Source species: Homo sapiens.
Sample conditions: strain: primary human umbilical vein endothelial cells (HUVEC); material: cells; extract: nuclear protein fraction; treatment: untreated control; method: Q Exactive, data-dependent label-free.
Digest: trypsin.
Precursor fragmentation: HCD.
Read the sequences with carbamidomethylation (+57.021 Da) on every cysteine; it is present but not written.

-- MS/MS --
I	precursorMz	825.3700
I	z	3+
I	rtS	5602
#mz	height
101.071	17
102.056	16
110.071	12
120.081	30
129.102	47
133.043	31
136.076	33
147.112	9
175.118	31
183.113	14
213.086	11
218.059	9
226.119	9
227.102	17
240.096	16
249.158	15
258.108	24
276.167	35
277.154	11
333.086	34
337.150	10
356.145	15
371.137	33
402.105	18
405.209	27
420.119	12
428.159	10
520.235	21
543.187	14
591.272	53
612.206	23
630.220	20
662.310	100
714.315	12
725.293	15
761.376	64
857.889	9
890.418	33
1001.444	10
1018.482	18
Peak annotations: y1 +R at 175.118, y2 +T at 276.167, y3 +E at 405.209, y4 +D at 520.235, y5 +A at 591.272, y6 +A at 662.310, y7 +V at 761.376, y8 +E at 890.418, y9 +Q at 1018.482, b3 +[Gln->pyro-Glu]-QVC at 371.137, b4 +G at 428.159, b5 +D at 543.187, b6 +S at 630.220, y9-NH3 at 1001.444, y15-NH3++ at 857.889, b6-H2O at 612.206, b7-H2O at 725.293, a2 at 183.113, int CG at 218.059, int PE at 227.102, int EQ-H2O at 240.096, int EQ at 258.108, int CGD at 333.086, int PEE at 356.145, int CGDS at 420.119, immonium Q at 101.071, immonium E at 102.056, immonium C(cam) at 133.043
Top candidate: [Gln->pyro-Glu]-QVCGDSIKPEETEQEVAADETR - firm
Calculated monoisotopic mass: 2473.0915 Da | Bond coverage: 13 of 21 | Organism: Homo sapiens | Observed mass: 2473.088 Da